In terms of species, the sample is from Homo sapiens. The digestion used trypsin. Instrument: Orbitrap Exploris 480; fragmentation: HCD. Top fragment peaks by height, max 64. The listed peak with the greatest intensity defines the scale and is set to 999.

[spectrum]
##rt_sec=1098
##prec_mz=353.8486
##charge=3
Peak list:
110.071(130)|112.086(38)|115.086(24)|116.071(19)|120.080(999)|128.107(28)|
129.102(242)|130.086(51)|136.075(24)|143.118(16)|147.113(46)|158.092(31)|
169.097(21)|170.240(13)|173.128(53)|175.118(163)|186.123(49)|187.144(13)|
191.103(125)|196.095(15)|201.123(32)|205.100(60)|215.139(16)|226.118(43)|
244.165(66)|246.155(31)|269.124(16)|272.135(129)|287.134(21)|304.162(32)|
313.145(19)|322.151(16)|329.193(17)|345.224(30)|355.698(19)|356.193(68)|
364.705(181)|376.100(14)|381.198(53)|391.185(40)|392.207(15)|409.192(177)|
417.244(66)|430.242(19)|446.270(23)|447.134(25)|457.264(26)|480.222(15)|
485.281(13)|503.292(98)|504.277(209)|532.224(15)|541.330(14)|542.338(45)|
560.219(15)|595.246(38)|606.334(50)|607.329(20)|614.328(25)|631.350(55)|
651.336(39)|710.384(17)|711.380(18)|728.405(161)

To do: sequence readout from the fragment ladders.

Precursor m/z 353.8486, charge 3+, neutral mass 1058.524 Da.

y series, reading in from the C-terminus, initial value water plus a proton (19.018):
y1 175.118: +156.100 = R
y2 304.162: +129.044 = E
y3 417.244: +113.082 = L/I
y4 504.277: +87.033 = S
y5 651.336: +147.059 = F
From the last y ion to the intact peptide (MH+): 408.20 = residues not identified by this step

b series, N-terminal end first, starting from the mass of a proton (1.007):
b2 272.135: +271.128 = perhaps D + R (order unknown)
b3 409.192: +137.057 = H

The steps fix [gap 271.128]HFSLER, where a mass stands for residues that they leave open. L is written for L/I.

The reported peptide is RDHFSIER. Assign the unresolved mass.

RD weighs 271.128, for the gap of 271.128.
Calculated mass 1058.526 Da; observed 1058.524 Da.

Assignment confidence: 99%
Matched peaks:
  110.071 imm H
  112.086 imm R-NH3
  120.080 imm F
  158.092 y1-NH3
  173.128 int SI-CO
  175.118 y1
  196.095 b3-H2O++
  201.123 int SI
  205.100 b3++
  272.135 b2
  287.134 y2-NH3
  304.162 y2
  313.145 b5-H2O++
  322.151 b5++
  381.198 a3
  391.185 b3-H2O
  409.192 b3
  417.244 y3
  504.277 y4
  651.336 y5